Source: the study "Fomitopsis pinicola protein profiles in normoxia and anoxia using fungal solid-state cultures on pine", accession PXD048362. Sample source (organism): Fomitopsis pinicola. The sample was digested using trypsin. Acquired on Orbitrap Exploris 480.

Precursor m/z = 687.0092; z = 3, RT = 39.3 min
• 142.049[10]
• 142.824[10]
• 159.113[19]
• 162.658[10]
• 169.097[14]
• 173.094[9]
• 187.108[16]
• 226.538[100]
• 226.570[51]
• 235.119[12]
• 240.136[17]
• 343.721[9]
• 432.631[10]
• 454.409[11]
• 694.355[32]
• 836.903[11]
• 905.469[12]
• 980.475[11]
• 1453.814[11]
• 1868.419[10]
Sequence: VSAEGLDPHTTQVSTIM[Oxidation]TR
Match confidence: 60%
Observed mass: 2058.006 Da
Peak labels: y12++ 694.355, y18++ 980.475, b2 +VS 187.108, b2-H2O 169.097, b3-H2O 240.136, a2 159.113